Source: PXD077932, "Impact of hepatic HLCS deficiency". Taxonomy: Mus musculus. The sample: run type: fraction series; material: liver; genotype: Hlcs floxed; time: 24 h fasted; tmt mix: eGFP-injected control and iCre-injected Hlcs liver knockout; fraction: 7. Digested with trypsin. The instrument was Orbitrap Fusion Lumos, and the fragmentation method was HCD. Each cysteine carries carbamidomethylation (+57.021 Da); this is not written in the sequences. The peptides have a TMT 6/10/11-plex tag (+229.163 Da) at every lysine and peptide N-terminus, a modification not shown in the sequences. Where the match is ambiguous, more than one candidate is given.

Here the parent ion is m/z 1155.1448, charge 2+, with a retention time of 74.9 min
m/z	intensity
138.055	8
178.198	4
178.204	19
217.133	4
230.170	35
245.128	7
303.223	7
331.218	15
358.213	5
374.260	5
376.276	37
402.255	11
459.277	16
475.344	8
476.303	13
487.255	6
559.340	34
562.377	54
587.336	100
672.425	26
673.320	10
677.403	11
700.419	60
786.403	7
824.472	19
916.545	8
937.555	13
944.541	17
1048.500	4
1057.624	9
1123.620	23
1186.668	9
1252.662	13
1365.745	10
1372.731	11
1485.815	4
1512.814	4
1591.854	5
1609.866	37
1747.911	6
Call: TAGQLPFLEGEIFDSVK [confident]
Modified residues: only the fixed ones | Elemental formula: C101[13C]8H171N21[15N]2O31 | Monoisotopic mass: 2308.2720 Da | Mass error: +1.3 ppm | Backbone bonds with an ion: 15 of 16 | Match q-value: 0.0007 | From protein: Ectonucleoside triphosphate diphosphohydrolase 5 (Entpd5, Q9WUZ9) | Residues: 70-86 | Precursor neutral mass: 2308.275 Da
Assignments: 217.133 [internal-PF-CO] | 230.170 [cleaved tag] | 245.128 [internal-PF] | 303.223 [a1] | 331.218 [b1] | 358.213 [internal-LPF] | 374.260 [a2] | 376.276 [y1] | 402.255 [b2] | 459.277 [b3] | 475.344 [y2] | 487.255 [internal-PFLE] | 559.340 [a4] | 562.377 [y3] | 587.336 [b4] | 672.425 [a5] | 673.320 [internal-PFLEGE] | 677.403 [y4] | 700.419 [b5] | 824.472 [y5] | 916.545 [a7] | 937.555 [y6] | 944.541 [b7] | 1057.624 [b8] | 1123.620 [y8] | 1186.668 [b9] | 1252.662 [y9] | 1365.745 [y10] | 1372.731 [b11] | 1485.815 [b12] | 1512.814 [y11] | 1591.854 [y12-H2O] | 1609.866 [y12] | 1747.911 [b14]